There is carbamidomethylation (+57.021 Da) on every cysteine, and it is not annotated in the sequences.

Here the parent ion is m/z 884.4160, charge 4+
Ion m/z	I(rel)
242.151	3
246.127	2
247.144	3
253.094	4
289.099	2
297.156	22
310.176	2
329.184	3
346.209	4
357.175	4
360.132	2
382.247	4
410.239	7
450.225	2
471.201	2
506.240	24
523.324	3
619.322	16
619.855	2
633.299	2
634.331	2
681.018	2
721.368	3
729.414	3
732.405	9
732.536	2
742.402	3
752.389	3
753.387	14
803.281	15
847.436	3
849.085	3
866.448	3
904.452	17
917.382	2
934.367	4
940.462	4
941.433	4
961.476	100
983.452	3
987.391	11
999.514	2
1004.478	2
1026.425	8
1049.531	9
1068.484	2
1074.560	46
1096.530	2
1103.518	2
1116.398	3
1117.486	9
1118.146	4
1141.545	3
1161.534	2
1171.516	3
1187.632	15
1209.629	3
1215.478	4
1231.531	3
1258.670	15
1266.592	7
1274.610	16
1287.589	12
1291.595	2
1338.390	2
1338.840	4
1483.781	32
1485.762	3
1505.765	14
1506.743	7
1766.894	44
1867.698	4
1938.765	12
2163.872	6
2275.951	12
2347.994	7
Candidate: AIGDCGFEHPSEVQQTCIPQALLGGDIICQAK and a sodium ion in place of a proton (+21.982 Da), position not fixed by the fragments
Certainty: 0.40
Precursor neutral mass: 3533.635 Da
Assignments: 242.151 (b3), 297.156 (int PQA), 329.184 (y3-NH3), 346.209 (y3), 357.175 (b4), 360.132 (int CQA), 410.239 (int IPQA), 506.240 (y4), 523.324 (int PQALL), 619.322 (y5), 732.405 (y6), 742.402 (y14^2), 847.436 (y7), 904.452 (y8), 961.476 (y9), 987.391 (b9), 1026.425 (b18^2), 1074.560 (y10), 1187.632 (y11), 1258.670 (y12), 1274.610 (y23^2), 1287.589 (b23^2), 1483.781 (y14), 1938.765 (b17), 2347.994 (b21)

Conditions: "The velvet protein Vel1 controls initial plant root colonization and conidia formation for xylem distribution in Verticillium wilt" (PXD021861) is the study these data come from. The origin of the sample is Verticillium dahliae JR2. The sample: strain: JR2; material: mycelium; medium: potato dextrose medium; time: 72 h growth; extract: GFP-Trap affinity pull-down. Peptides were generated by digestion with trypsin. The data come from Q Exactive HF. Processing: isotope clusters collapsed and converted to charge 1; other peaks left as measured.